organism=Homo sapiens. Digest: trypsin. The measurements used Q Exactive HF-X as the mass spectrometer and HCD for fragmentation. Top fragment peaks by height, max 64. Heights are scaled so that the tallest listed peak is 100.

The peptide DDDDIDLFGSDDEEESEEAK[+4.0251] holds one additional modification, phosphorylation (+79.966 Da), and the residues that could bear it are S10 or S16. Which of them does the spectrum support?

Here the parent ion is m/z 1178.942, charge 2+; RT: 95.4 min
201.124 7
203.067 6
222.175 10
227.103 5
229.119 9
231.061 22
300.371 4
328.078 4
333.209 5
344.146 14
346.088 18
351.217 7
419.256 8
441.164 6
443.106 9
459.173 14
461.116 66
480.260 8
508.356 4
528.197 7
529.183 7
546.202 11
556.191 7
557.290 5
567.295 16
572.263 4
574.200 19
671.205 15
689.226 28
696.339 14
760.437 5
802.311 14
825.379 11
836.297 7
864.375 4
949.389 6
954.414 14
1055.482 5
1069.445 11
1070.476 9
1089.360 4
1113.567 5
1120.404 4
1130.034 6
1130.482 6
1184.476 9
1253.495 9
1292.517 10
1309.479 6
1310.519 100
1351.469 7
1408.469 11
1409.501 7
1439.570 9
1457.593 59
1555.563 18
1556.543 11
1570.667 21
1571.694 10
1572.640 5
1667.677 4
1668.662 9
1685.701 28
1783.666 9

The location is S10: DDDDIDLFGS[+79.9663]DDEEESEEAK[+4.0251]. The site that agrees with y5 at 567.295, y6 at 696.339 and y8 at 954.414 is S10 and not S16.

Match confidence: 99%
Explained peaks: y2 222.18 | y3 351.22 | y4 480.26 | y5 567.30 | y6 696.34 | y7 825.38 | y8 954.41 | y9 1069.45 | y10 1184.48 | y11 1351.47 | y13 1555.56 | y14 1668.66 | y15 1783.67 | b2 231.06 | b3 346.09 | b4 461.12 | b5 574.20 | b6 689.23 | b7 802.31 | b8 949.39 | y3-H2O 333.21 | y11-H3PO4 1253.50 | y12-H3PO4 1310.52 | y13-H3PO4 1457.59 | y14-H3PO4 1570.67 | y15-H3PO4 1685.70 | b3-H2O 328.08 | b4-H2O 443.11 | b5-H2O 556.19 | a2 203.07 | a5 546.20 | int DI-CO 201.12 | int DI 229.12 | int DDI 344.15 | int DDDI 459.17